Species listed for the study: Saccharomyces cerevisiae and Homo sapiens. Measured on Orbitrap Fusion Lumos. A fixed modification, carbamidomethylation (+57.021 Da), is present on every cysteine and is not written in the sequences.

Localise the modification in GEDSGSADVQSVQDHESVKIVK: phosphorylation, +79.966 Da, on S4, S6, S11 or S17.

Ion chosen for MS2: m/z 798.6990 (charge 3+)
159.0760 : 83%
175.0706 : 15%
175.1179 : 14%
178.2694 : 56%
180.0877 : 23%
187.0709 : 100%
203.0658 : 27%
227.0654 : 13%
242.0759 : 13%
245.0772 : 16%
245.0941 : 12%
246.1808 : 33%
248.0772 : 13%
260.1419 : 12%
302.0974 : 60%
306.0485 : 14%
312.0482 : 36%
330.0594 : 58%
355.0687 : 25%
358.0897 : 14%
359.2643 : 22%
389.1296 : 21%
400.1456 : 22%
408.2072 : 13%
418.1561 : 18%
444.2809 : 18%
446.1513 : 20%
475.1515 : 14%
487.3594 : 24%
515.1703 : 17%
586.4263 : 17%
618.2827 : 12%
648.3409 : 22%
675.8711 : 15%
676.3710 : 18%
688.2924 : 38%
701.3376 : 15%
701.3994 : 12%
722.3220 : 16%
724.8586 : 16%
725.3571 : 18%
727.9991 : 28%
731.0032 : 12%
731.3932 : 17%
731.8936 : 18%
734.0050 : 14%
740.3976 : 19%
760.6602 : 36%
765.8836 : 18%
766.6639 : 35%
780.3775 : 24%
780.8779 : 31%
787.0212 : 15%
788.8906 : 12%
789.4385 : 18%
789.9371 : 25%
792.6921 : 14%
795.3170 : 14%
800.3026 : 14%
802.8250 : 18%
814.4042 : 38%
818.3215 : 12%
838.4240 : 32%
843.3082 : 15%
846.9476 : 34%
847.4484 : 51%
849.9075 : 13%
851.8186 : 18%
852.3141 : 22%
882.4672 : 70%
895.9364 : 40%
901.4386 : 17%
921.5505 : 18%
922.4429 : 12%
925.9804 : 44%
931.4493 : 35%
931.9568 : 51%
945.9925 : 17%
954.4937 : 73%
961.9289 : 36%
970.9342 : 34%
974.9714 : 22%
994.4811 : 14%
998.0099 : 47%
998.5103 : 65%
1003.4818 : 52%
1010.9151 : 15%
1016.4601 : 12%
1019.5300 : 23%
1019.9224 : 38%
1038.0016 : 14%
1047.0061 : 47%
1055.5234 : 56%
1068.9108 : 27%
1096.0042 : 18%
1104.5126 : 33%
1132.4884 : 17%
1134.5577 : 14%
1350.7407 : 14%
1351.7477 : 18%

The modification is assigned to S17: GEDSGSADVQSVQDHES[Phospho]VKIVK. Modification at S17 explains y8 at 1019.5300 and y9 at 1134.5577; modification at S11 does not. A modification at S17 accounts for y14^2 at 838.4240, y15^2 at 895.9364 and y16^2 at 931.4493, whereas one at S6 does not. Putting the modification on S17 matches y15^2 at 895.9364, y16^2 at 931.4493 and y18^2 at 1003.4818; putting it on S4 does not.

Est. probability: 99%
Explained peaks: a2 159.08 | internal-DS-CO 175.07 | b2 187.07 | internal-DS 203.07 | internal-ED-H2O 227.07 | internal-ED 245.08 | y2 246.18 | b3 302.10 | y3 359.26 | b4 389.13 | a5 418.16 | b5 446.15 | y4 487.36 | b6-H2O 515.17 | y5 586.43 | y12-H3PO4^2 675.87 | y12-H3PO4^2 isotope 676.37 | y12^2 724.86 | y12^2 isotope 725.36 | y13-NH3^2 780.38 | y13-NH3^2 isotope 780.88 | y13^2 788.89 | y14-H3PO4^2 789.44 | y14-H3PO4^2 isotope 789.94 | p-H2O^3 792.69 | b9-H2O 800.30 | b9 818.32 | y14^2 838.42 | y15-H3PO4^2 846.95 | y15-H3PO4^2 isotope 847.45 | y7 882.47 | y15^2 895.94 | y8-H3PO4 921.55 | y16-H2O^2 922.44 | y17-H3PO4^2 925.98 | y16^2 931.45 | y16^2 isotope 931.96 | y18-H3PO4^2 954.49 | y17^2 974.97 | y18-H2O^2 994.48 | y19-H3PO4^2 998.01 | y19-H3PO4^2 isotope 998.51 | y18^2 1003.48 | y8 1019.53 | y19-H2O^2 1038.00 | y19^2 1047.01 | y20-H3PO4^2 1055.52 | y20-NH3^2 1096.00 | y20^2 1104.51 | y9 1134.56 | y12-H3PO4 1350.74 | y12-H3PO4 isotope 1351.75